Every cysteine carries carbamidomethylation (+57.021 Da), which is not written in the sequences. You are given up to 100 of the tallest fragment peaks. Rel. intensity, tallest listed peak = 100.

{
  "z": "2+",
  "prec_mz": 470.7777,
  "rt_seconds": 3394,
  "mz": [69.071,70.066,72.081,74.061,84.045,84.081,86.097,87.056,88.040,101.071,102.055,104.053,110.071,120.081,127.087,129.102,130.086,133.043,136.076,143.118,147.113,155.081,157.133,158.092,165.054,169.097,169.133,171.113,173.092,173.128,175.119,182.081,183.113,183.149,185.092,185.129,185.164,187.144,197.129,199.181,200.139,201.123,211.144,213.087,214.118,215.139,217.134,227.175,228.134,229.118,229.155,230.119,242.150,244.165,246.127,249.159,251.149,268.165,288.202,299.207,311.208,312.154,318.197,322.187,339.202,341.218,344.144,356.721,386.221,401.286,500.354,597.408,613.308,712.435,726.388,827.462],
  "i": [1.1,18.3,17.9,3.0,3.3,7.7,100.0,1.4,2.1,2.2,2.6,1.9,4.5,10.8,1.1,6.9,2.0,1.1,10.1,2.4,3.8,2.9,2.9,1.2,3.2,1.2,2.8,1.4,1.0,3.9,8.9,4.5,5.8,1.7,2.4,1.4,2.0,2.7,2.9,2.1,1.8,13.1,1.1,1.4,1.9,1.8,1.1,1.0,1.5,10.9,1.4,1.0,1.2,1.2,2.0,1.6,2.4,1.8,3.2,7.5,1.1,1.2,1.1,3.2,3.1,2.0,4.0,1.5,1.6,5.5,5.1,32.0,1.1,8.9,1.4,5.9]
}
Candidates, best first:
* LDDPVILR (0.70)
* IDDPVILR (0.30)
Neutral mass: 939.541 Da
Explained peaks (first sequence): 175.119 is y1, 288.202 is y2, 401.286 is y3, 500.354 is y4, 597.408 is y5, 299.207 is y5(2+), 712.435 is y6, 356.721 is y6(2+), 827.462 is y7, 229.118 is b2, 344.144 is b3, 158.092 is y1-NH3, 201.123 is a2, 169.133 is int(PV-CO), 185.092 is int(DP-CO), 197.129 is int(PV), 199.181 is int(IL-CO), 213.087 is int(DP), 227.175 is int(IL), 312.154 is int(DPV), 70.066 is imm(P), 72.081 is imm(V), 86.097 is imm(L/I), 88.040 is imm(D), 230.119 is b2+i

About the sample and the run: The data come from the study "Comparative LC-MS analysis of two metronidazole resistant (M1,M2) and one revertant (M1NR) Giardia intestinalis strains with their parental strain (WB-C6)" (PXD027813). The specimen is from Giardia lamblia ATCC 50803. Conditions of this sample: material: trophozoite cells; medium: TYI-S-33; strain: WB-C6; genotype: parental, metronidazole sensitive. The proteins had been digested by trypsin. Precursors were fragmented using HCD; instrument: Q Exactive Plus.